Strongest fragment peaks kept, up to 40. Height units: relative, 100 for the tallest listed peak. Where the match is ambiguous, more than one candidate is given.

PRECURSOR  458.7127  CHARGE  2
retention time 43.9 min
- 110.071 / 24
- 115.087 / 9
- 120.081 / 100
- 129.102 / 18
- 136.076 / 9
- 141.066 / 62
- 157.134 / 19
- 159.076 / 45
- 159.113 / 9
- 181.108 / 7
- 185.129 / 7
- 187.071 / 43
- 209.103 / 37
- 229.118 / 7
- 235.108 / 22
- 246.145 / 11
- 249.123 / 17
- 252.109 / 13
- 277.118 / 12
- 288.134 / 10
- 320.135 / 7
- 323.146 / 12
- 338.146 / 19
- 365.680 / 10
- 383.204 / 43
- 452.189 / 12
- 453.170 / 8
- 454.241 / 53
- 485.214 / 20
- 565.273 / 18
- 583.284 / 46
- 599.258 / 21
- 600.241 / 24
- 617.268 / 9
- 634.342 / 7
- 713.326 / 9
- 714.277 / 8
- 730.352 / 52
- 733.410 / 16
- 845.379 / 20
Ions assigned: 120.081 -> Imm-F, 454.241 -> y(4), 730.352 -> y(6), 583.284 -> y(5), 159.076 -> a(2), 383.204 -> y(3), 187.071 -> b(2), 209.103 -> AH internal, 110.071 -> Imm-H, 485.214 -> FEAH internal, 845.379 -> y(7), 338.146 -> EAH internal, 565.273 -> y(5)-18, 249.123 -> FE-28 internal, 252.109 -> HN internal, 277.118 -> FE internal, 323.146 -> AHN internal, 452.189 -> EAHN internal, 246.145 -> y(2), 365.680 -> y(6)(2+), 713.326 -> y(6)-17, 229.118 -> y(2)-17, 181.108 -> AH-28 internal, 320.135 -> EAH-18 internal
Best hit: ADFEAHNI [99%]
PTMs: none
Calculated mass: 915.4086 Da
Mass error: +2.4 ppm
Intensity explained: 71%
Bond coverage: 6 of 7
Neutral mass: 915.411 Da
Residues whose order the peaks leave open: N7-I8

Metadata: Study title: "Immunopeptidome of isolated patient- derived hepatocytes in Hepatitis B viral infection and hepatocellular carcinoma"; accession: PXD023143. The specimen is from Homo sapiens. Protease treatment was omitted before the peptides were measured. Acquisition: HCD on Orbitrap Fusion Lumos.